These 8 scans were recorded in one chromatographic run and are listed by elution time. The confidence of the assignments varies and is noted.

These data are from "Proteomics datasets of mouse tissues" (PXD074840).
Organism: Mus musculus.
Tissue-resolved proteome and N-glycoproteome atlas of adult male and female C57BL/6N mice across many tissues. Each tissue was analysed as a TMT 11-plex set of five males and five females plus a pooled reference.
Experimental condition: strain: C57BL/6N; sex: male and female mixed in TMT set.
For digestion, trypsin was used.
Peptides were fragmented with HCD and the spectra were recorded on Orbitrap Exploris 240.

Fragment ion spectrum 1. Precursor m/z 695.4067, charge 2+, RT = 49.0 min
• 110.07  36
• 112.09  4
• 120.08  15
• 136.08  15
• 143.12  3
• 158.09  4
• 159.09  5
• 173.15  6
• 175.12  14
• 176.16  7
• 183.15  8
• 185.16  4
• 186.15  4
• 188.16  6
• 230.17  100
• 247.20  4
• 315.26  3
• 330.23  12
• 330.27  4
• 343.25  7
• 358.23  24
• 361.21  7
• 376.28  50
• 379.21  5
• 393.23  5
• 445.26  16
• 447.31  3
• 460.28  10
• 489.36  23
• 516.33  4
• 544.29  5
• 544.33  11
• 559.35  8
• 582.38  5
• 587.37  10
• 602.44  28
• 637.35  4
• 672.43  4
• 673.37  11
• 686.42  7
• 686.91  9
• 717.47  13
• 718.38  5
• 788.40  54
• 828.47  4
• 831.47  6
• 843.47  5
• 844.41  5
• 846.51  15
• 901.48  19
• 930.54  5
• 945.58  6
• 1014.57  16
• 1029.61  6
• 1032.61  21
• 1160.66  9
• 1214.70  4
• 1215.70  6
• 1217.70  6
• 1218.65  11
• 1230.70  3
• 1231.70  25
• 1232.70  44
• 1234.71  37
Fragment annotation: 175.12 is y1+, 718.38 is y7+, 831.47 is y8+, 930.54 is y9+, 1029.61 is y10+, 361.21 is b1+, 460.28 is b2+, 559.35 is b3+, 672.43 is b4+, 1215.70 is b10+, 158.09 is y1-NH3+, 112.09 is imm(R-NH3), 230.17 is cleaved tag
Suggested sequence: (tmt)-MVVLGSSALQR
How sure: 70%
Neutral mass: 1388.799 Da

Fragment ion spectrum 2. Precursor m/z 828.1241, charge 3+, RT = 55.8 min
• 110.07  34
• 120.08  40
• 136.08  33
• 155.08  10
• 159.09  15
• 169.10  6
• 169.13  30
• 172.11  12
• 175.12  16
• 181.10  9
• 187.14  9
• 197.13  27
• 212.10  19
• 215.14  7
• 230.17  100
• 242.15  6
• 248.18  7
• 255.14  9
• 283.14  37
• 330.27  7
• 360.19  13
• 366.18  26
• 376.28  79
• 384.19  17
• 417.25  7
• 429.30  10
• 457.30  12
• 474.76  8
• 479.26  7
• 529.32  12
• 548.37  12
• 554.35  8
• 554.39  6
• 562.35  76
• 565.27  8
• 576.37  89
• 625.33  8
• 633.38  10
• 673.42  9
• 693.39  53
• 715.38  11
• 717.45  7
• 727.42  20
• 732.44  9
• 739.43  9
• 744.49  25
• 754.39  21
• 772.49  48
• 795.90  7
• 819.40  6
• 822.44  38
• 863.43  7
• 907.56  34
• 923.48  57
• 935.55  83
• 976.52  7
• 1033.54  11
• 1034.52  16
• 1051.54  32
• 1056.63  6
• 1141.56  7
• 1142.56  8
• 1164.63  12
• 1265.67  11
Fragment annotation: 376.28 is y1+, 562.35 is y2+, 693.39 is y3+, 822.44 is y4+, 923.48 is y5+, 1051.54 is y6+, 1164.63 is y7+, 1265.67 is y8+, 576.37 is b3+, 673.42 is b4+, 772.49 is b5+, 935.55 is b6+, 1033.54 is y6-H2O+, 1034.52 is y6-NH3+, 548.37 is a3+, 744.49 is a5+, 907.56 is a6+, 155.08 is int PG, 169.13 is int PV-CO, 187.14 is int TL-CO, 197.13 is int PV, 215.14 is int TL, 242.15 is int LQ, 283.14 is int PGQ, 360.19 is int PVY, 384.19 is int PGQT, 429.30 is int AK(tmt), 554.39 is int K(tmt)PV, 625.33 is int PGQTLQ, 717.45 is int K(tmt)PVY, 120.08 is imm(F), 136.08 is imm(Y), 159.09 is imm(W), 230.17 is cleaved tag
Suggested sequence: FAK(tmt)PVYPGQTLQTEMWK(tmt)
How sure: 99%
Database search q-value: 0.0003
Source protein: Peroxisomal multifunctional enzyme type 2 (Hsd17b4, P51660)
Position in protein: 562-578
Neutral mass: 2481.350 Da
Order taken from the database: F1-K3, P7-Q9

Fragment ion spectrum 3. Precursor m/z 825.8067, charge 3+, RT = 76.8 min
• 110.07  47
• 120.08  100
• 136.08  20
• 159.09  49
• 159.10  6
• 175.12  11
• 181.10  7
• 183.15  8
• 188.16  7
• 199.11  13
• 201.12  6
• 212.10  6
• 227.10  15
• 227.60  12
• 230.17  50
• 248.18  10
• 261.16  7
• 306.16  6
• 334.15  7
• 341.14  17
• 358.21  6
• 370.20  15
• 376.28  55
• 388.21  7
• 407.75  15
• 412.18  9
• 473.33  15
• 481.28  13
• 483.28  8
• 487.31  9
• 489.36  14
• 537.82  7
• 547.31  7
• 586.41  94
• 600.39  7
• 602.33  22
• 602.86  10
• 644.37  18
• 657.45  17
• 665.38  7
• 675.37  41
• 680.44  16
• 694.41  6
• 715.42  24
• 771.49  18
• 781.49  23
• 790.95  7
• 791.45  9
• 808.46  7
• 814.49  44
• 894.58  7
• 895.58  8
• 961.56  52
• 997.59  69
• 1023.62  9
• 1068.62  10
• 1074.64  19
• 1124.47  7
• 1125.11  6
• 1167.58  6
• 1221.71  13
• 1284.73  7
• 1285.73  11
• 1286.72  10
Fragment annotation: 376.28 is y1+, 489.36 is y2+, 586.41 is y3+, 657.45 is y4+, 771.49 is y5+, 997.59 is y7+, 1068.62 is y8+, 487.31 is b2+, 602.33 is b3+, 715.42 is b4+, 358.21 is b4++, 814.49 is b5+, 407.75 is b5++, 961.56 is b6+, 481.28 is b6++, 1074.64 is b7+, 537.82 is b7++, 1221.71 is b8+, 199.11 is int PE-CO, 227.10 is int PE, 261.16 is int FI, 306.16 is int FW-CO, 334.15 is int FW, 341.14 is int PEN, 412.18 is int APEN, 120.08 is imm(F), 159.09 is imm(W), 230.17 is cleaved tag
Suggested sequence: K(tmt)EDLVFIFWAPENAPLK(tmt)
How sure: 95%
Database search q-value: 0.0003
Source protein: Cofilin-1 (Cfl1, P18760)
Position in protein: 96-112
Neutral mass: 2474.398 Da
Order taken from the database: K1-E2, P11-E12

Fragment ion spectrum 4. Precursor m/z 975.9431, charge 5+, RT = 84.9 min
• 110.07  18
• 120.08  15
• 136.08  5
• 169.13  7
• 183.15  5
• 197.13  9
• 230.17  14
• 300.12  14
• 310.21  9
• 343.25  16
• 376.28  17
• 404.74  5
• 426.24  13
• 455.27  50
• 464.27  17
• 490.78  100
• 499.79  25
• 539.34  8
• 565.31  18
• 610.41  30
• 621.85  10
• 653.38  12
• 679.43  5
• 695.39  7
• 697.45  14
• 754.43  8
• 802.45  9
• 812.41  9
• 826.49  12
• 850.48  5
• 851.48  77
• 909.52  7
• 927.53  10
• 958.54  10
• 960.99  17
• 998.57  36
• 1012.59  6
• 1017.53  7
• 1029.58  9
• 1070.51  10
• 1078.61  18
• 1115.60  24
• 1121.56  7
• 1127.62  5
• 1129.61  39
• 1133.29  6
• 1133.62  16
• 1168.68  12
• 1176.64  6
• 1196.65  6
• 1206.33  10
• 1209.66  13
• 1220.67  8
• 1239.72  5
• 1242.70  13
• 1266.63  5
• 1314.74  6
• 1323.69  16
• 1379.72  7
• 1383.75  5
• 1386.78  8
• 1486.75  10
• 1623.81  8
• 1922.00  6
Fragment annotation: 376.28 is y1+, 539.34 is y2+, 653.38 is y3+, 754.43 is y4+, 851.48 is y5+, 426.24 is y5++, 1078.61 is y8+, 1323.69 is y10+, 1486.75 is y11+, 1623.81 is y12+, 812.41 is y12++, 960.99 is y15++, 1017.53 is y16++, 1115.60 is y18++, 343.25 is b1+, 610.41 is b4+, 697.45 is b5+, 826.49 is b6+, 927.53 is b7+, 998.57 is b8+, 1129.61 is b9+, 1242.70 is b10+, 679.43 is b5-H2O+, 909.52 is b7-H2O+, 169.13 is int PV-CO, 197.13 is int PV, 310.21 is int IPV, 110.07 is imm(H), 120.08 is imm(F), 136.08 is imm(Y), 230.17 is cleaved tag
Suggested sequence: (tmt)-LPGISETAMIFAGVDVTK(tmt)EP(ox)IPVLPTVHYNMGGIPTNYK(tmt) at M+2
How sure: 65%
Also possible: (tmt)-LPGISETAMIFAGVDVTK(tmt)EPIP(ox)VLPTVHYNMGGIPTNYK(tmt) at M+2 25%
Source protein: Succinate dehydrogenase [ubiquinone] flavoprotein subunit, mitochondrial (Sdha, Q8K2B3)
Position in protein: 380-418
Neutral mass: 4874.679 Da (M+2 peak)

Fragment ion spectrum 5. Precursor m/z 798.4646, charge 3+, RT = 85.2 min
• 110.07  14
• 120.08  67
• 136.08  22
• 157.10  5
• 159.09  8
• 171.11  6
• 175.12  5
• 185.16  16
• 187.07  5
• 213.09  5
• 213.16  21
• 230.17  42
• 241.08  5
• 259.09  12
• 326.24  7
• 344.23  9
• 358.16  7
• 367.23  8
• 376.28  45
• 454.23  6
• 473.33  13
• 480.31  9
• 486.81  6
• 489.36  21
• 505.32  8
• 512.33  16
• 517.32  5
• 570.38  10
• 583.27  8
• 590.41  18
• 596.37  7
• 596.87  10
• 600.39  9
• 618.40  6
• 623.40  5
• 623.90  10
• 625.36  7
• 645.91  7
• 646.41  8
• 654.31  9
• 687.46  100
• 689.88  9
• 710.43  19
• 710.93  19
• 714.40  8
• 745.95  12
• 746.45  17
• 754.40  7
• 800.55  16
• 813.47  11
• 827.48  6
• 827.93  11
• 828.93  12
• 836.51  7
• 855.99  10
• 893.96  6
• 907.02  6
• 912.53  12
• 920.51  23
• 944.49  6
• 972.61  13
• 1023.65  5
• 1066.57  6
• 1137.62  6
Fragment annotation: 376.28 is y1+, 489.36 is y2+, 590.41 is y3+, 687.46 is y4+, 344.23 is y4++, 800.55 is y5+, 907.02 is y14++, 213.16 is b2+, 326.24 is b3+, 1066.57 is b10+, 1137.62 is b11+, 920.51 is b9-NH3+, 185.16 is a2+, 358.16 is int VEE, 454.23 is int PDLQ, 583.27 is int PDLQE, 654.31 is int PDLQEA, 230.17 is cleaved tag
Suggested sequence: VLLASPDLQEAVEEVLPTLK(tmt)
How sure: 99%
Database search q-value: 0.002
Source protein: Long-chain fatty acid transport protein 2 (Slc27a2, O35488)
Position in protein: 154-173
Neutral mass: 2392.372 Da
Order taken from the database: V1-L2, A4-P6, D7-E10, V12-V15

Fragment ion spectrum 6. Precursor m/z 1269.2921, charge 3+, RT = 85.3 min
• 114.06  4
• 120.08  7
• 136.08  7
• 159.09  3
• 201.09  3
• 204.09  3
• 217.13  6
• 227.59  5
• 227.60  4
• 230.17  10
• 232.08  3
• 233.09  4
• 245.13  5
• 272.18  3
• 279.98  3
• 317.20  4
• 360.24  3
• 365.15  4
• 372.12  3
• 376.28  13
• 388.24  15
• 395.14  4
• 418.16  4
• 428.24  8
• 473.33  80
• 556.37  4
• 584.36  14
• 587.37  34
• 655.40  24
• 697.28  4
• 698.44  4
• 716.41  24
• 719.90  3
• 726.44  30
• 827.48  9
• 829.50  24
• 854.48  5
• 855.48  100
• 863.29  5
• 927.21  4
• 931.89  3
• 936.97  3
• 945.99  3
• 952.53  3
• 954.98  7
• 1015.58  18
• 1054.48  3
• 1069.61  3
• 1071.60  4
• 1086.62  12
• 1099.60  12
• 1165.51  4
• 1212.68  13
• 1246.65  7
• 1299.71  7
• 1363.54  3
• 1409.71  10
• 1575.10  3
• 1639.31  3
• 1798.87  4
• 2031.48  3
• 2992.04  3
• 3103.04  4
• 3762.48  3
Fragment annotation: 376.28 is y1+, 473.33 is y2+, 587.37 is y3+, 716.41 is y4+, 829.50 is y5+, 1015.58 is y6+, 1086.62 is y7+, 1246.65 is y8+, 1409.71 is y9+, 317.20 is b1+, 388.24 is b2+, 584.36 is b4+, 655.40 is b5+, 726.44 is b6+, 855.48 is b7+, 952.53 is b8+, 1099.60 is b9+, 1212.68 is b10+, 1299.71 is b11+, 360.24 is a2+, 556.37 is a4+, 698.44 is a6+, 827.48 is a7+, 1071.60 is a9+, 201.09 is int AE, 217.13 is int PF-CO, 232.08 is int C(cam)A, 245.13 is int PF, 365.15 is int SNY, 395.14 is int YC(cam)A, 418.16 is int C(cam)AW, 120.08 is imm(F), 136.08 is imm(Y), 159.09 is imm(W), 230.17 is cleaved tag
Suggested sequence: (tmt)-SAPVAAEPFLSGTSSNYVEEMYC(cam)AWLENPK(tmt)
How sure: 99%
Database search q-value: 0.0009
Source protein: 2-oxoglutarate dehydrogenase complex component E1 (Ogdh, Q60597)
Position in protein: 41-70
Neutral mass: 3804.854 Da
Order taken from the database: P3-V4, G12-M21

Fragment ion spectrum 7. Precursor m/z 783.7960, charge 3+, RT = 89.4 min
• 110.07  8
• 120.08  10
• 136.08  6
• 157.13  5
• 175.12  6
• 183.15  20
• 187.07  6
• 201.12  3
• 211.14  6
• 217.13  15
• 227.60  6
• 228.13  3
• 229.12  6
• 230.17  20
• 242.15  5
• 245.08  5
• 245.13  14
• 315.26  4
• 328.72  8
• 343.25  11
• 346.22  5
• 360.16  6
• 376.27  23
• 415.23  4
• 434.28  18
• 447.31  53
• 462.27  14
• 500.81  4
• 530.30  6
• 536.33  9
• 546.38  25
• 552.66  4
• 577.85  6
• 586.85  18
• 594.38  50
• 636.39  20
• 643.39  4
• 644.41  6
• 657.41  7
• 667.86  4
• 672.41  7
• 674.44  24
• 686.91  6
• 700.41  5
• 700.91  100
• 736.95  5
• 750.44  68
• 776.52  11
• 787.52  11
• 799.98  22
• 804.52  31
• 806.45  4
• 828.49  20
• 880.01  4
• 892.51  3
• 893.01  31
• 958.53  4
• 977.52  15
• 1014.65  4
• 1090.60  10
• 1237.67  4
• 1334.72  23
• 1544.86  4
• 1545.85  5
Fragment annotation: 175.12 is y1+, 530.30 is y4+, 643.39 is y5+, 806.45 is y6+, 977.52 is y8+, 1090.60 is y9+, 1237.67 is y10+, 1334.72 is y11+, 667.86 is y11++, 1544.86 is y13+, 343.25 is b1+, 594.38 is b4+, 804.52 is b6+, 1014.65 is b8+, 315.26 is a1+, 776.52 is a6+, 415.23 is int PFIG, 462.27 is int PPGPI, 120.08 is imm(F), 136.08 is imm(Y), 230.17 is cleaved tag, 1545.85 is y13+ isotope
Suggested sequence: (tmt)-LPPGPIPLPFIGNYLQLNR at M+1
How sure: 99%
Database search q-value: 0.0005
Neutral mass: 2348.366 Da (M+1 peak)
Order taken from the database: P2-G4, P5-I6, P7-L8, G12-N13, Q16-N18

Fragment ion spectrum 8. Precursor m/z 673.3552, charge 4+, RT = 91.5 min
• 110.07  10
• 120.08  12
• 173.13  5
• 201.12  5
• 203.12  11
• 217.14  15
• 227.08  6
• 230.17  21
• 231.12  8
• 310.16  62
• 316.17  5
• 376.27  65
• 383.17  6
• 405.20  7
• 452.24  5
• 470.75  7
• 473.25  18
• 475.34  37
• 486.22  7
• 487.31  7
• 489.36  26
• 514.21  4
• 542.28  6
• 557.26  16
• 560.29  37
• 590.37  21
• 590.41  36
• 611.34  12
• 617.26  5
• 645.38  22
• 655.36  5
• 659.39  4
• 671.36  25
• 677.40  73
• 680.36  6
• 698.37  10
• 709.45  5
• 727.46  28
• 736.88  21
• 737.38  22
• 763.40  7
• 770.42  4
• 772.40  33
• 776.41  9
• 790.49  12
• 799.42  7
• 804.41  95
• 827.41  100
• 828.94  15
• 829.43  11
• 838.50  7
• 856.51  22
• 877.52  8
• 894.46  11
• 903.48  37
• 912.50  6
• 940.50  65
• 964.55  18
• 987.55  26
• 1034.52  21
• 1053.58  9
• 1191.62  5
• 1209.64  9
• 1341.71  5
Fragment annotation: 376.27 is y1+, 489.36 is y2+, 590.41 is y3+, 727.46 is y4+, 856.51 is y5+, 987.55 is y6+, 1341.71 is y7+, 671.36 is y7++, 736.88 is y8++, 772.40 is y9++, 828.94 is y10++, 894.46 is y11++, 473.25 is b3+, 560.29 is b4+, 804.41 is b6+, 903.48 is b7+, 1034.52 is b8+, 709.45 is y4-H2O+, 838.50 is y5-H2O+, 763.40 is y9-H2O++, 542.28 is b4-H2O+, 655.36 is b5-H2O+, 776.41 is a6+, 173.13 is int SL-CO, 201.12 is int SL, 203.12 is int MV-CO, 231.12 is int MV, 316.17 is int MIA, 486.22 is int MK(bio), 557.26 is int AMK(bio), 617.26 is int MK(bio)M, 110.07 is imm(H), 230.17 is cleaved tag, 737.38 is y8++ isotope
Suggested sequence: (tmt)-AGDSLMVMIAMK(bio)MEHTIK(tmt)
How sure: 90%
Source protein: Methylcrotonoyl-CoA carboxylase subunit alpha, mitochondrial (Mccc1, Q99MR8)
Position in protein: 666-683
Neutral mass: 2689.392 Da
Order taken from the database: A1-D3, L5-M6